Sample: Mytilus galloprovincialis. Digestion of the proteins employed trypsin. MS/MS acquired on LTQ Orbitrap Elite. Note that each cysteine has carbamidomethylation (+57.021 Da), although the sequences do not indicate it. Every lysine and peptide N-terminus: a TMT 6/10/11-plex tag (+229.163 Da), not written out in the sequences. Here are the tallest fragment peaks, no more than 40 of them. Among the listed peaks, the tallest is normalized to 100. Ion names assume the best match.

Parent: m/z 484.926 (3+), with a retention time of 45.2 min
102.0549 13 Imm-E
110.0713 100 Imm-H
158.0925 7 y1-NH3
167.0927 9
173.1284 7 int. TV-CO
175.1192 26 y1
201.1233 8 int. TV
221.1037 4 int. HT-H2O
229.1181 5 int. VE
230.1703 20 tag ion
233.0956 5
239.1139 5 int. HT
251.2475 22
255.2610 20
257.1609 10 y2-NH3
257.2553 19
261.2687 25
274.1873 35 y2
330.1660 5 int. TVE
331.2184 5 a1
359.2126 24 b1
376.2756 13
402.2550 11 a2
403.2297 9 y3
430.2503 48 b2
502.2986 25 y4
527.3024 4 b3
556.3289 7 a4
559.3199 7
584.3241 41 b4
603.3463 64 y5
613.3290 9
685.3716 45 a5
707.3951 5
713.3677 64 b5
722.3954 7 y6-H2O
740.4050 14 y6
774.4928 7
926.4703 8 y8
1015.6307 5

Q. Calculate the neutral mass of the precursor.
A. 1451.756 Da, where the mass equals 3 times (m/z − 1.00728).

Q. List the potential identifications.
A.
#1 EAPGEHTVEVR	very strong

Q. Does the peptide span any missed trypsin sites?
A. It has none.

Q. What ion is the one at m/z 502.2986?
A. That's y4 at m/z 502.2986, in other words the last 4 residues (VEVR), charge 1+.